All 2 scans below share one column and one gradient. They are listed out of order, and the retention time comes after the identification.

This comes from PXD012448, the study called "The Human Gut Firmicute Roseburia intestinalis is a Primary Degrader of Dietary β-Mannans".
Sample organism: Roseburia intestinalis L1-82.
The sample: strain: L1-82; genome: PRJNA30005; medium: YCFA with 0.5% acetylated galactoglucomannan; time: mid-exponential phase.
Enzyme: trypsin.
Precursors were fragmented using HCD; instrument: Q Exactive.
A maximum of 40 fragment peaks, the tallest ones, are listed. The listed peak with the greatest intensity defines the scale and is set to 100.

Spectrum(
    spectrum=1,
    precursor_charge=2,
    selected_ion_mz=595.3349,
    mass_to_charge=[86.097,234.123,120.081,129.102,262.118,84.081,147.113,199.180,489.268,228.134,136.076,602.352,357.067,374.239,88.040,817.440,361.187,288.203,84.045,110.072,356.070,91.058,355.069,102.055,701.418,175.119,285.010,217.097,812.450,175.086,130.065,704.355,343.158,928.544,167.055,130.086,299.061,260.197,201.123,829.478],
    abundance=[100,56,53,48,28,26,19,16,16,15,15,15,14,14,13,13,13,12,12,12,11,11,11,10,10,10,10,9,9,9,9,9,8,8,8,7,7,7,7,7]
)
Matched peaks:
y1 147.113
y2 260.197
y3 374.239
y4 489.268
y5 602.352
y6 701.418
y7 829.478
y8 928.544
b2 262.118
b3 361.187
y1-H2O 129.102
y1-NH3 130.086
y7-NH3 812.450
a2 234.123
int VQ 228.134
int LN(+0.98)N 343.158
Imm-Q-NH3 84.045
Imm-K-NH3 84.081
Imm-L/I 86.097
Imm-F 120.081
Interpretation: NFVQVLN(+0.98)NLK (prob. 95%)
Retention time: 33.3 min

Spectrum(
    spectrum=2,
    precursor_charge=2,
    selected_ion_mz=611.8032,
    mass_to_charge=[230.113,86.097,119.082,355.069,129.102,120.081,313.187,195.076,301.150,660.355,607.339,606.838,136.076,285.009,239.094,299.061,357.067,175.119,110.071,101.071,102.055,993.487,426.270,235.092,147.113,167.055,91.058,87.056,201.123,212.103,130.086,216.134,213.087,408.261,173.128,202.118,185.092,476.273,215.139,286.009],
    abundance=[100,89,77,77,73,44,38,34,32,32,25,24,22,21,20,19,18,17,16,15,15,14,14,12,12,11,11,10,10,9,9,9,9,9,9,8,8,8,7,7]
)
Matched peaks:
y2 235.092
y4 476.273
y6 660.355
y9 993.487
b2 230.113
b3 301.150
b2-H2O 212.103
b2-NH3 213.087
a2 202.118
int PSK 313.187
int PSKL 426.270
Imm-L/I 86.097
Imm-Q 101.071
Imm-F 120.081
Interpretation: TQAFDPSKLTD (prob. 99%)
Retention time: 27.4 min